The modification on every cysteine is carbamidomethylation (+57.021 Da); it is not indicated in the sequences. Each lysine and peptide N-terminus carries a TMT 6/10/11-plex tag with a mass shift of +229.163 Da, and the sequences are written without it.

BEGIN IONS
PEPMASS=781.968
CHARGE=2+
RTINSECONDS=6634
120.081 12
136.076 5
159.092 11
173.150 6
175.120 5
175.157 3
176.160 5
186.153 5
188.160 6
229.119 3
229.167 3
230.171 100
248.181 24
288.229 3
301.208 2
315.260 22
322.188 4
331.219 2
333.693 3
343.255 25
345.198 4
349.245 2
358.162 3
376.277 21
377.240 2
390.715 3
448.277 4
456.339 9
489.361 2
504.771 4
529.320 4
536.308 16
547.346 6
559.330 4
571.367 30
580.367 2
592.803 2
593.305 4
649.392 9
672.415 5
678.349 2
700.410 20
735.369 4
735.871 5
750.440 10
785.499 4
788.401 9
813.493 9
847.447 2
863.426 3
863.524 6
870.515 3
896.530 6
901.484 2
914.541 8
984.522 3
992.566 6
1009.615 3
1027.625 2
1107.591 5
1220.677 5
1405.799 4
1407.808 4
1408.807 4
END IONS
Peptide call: ILDELTLCK
Confidence: confident
PTMs: only the fixed ones | Molecular formula: C64[13C]8H125N13[15N]2O20S | Monoisotopic mass: 1561.9155 Da | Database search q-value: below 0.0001 | Measured neutral mass: 1561.921 Da
Ion assignments: 229.119 int. LD; 230.171 tag ion; 315.260 a1; 343.255 b1; 358.162 int. LDE; 376.277 y1; 456.339 b2; 536.308 y2; 571.367 b3; 649.392 y3; 672.415 a4; 700.410 b4; 750.440 y4; 785.499 a5; 813.493 b5; 863.524 y5; 896.530 b6-H2O; 914.541 b6; 992.566 y6; 1009.615 b7-H2O; 1027.625 b7; 1107.591 y7; 1220.677 y8

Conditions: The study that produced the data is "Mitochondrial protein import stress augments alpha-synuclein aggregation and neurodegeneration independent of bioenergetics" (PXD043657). Sample from Mus musculus. Recorded for this sample: material: spinal cord, Triton X-100 insoluble fraction; extract: 0.5% Triton X-100 insoluble fraction. Digestion: trypsin. For these measurements the instrument was Orbitrap Fusion Lumos.